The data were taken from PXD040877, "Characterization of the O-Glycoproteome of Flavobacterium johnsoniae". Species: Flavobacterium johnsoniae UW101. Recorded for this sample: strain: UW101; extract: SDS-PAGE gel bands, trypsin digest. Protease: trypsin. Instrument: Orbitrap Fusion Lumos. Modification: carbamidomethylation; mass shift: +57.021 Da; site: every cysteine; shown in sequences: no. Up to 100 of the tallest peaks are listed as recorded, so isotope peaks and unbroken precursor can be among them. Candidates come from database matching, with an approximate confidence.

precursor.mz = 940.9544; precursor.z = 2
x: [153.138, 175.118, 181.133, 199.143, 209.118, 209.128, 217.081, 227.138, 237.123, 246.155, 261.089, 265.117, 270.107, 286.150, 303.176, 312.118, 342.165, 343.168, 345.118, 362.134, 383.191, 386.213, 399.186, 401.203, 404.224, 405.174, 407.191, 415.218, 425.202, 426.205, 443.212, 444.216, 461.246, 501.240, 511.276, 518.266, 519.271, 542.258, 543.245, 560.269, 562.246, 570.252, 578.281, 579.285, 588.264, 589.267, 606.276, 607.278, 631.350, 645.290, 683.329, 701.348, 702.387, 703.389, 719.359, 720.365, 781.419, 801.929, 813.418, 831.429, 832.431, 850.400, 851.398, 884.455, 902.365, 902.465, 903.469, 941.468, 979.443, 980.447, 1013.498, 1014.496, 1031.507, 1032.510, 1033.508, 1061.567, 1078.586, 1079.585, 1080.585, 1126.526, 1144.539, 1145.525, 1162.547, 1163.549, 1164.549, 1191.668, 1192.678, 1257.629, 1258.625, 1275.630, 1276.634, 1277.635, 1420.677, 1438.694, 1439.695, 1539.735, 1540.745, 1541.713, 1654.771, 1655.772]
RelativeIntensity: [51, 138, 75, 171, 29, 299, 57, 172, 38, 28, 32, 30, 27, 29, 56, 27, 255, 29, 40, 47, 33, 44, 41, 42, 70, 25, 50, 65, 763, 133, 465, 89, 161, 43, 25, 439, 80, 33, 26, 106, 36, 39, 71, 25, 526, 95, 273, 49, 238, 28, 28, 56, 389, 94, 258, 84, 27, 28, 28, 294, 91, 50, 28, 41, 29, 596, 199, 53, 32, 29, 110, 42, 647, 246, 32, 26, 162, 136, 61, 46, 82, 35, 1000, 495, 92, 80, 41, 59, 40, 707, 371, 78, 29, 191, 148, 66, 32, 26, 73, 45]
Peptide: (ac)-LADTYLMEAEALGGTGAR
How sure: good
Calculated monoisotopic mass: 1879.8986 Da; Mass error: -2.3 ppm; Matched intensity: 88%; Bonds covered: 16 of 17; Protein match: RagB/SusD domain protein (Fjoh_1561, A5FJL9); Location: 411-428; Measured neutral mass: 1879.894 Da
Interpreted peaks: y1 175.12, a2 199.14, b2-H2O 209.13, internal DT 217.08, b2 227.14, internal TY-CO 237.12, y2 246.16, internal ME 261.09, internal TY 265.12, y3-NH3 286.15, y3 303.18, b3 342.17, b3 M+1 343.17, y4-H2O 386.21, y4 404.22, a4 415.22, b4-H2O 425.20, b4-H2O M+1 426.21, b4 443.21, b4 M+1 444.22, y5 461.25, y6-NH3 501.24, y6 518.27, y6 M+1 519.27, a5 578.28, a5 M+1 579.29, b5-H2O 588.26, b5-H2O M+1 589.27, b5 606.28, b5 M+1 607.28, y7 631.35, b6-H2O 701.35, y8 702.39, y8 M+1 703.39, b6 719.36, b6 M+1 720.37, y9-H2O 813.42, y9 831.43, y9 M+1 832.43, b7 850.40, b7 M+1 851.40, y10-H2O 884.46, y10 902.47, y10 M+1 903.47, b8 979.44, b8 M+1 980.45, y11-H2O 1013.50, y11-H2O M+1 1014.50, y11 1031.51, y11 M+1 1032.51, y11 M+2 1033.51, y12-H2O 1144.54, y12-NH3 1145.53, y12 1162.55, y12 M+1 1163.55, y12 M+2 1164.55, y13-H2O 1257.63, y13-H2O M+1 1258.63, y13 1275.63, y13 M+1 1276.63, y13 M+2 1277.64, y14 1438.69, y14 M+1 1439.70, y15 1539.74, y15 M+1 1540.75, y16 1654.77, y16 M+1 1655.77